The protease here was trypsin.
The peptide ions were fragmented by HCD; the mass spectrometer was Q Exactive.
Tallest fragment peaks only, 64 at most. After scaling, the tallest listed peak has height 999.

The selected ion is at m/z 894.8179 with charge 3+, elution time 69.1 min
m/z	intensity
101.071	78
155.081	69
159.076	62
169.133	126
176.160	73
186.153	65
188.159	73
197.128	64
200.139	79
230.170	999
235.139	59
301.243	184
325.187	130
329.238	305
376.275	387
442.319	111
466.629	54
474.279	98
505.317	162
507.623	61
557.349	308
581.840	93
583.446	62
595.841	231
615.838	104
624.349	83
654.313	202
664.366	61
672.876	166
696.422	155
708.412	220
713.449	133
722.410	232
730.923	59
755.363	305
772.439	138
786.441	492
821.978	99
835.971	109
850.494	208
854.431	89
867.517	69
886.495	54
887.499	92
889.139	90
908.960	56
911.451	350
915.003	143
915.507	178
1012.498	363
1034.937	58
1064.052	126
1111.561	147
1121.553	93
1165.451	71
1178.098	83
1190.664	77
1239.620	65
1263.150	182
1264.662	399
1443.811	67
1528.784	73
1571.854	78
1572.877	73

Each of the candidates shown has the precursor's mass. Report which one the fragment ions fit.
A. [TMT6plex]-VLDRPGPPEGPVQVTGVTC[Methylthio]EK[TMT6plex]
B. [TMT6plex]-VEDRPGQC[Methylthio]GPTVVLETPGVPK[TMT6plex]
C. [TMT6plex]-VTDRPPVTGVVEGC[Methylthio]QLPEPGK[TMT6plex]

[TMT6plex]-VLDRPGPPEGPVQVTGVTC[Methylthio]EK[TMT6plex], labeled A. Matched ions (b and y): 25 for A, 2 for B and 2 for C.

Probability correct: 99%
Ions assigned: 230.170 = intact tag | 786.441 = b13++ | 376.275 = y1+ | 1012.498 = y7+ | 911.451 = y6+ | 557.349 = b3+ | 755.363 = y4+ | 329.238 = b1+ | 722.410 = b12++ | 595.841 = b9++ | 850.494 = b6-NH3+ | 654.313 = y3+ | 301.243 = a1+ | 915.507 = b16++ M+1 | 672.876 = b11++ | 505.317 = y2+ | 696.422 = b4-NH3+ | 1111.561 = y8+ | 915.003 = b16++ | 713.449 = b4+ | 325.187 = PVQ internal | 169.133 = PV-CO internal | 442.319 = b2+ | 835.971 = b14++ | 615.838 = b10-NH3++ | 474.279 = b7-NH3++ | 889.139 = precursor-NH3+++ | 854.431 = y5+ | 624.349 = b10++ | 101.071 = immonium Q | 1571.854 = b13+ | 1190.664 = b9+ | 155.081 = PG internal | 867.517 = b6+ | 1443.811 = b12+ | 1239.620 = y9+ | 197.128 = PV internal | 159.076 = TG internal | 664.366 = b11-NH3++ | 886.495 = b15++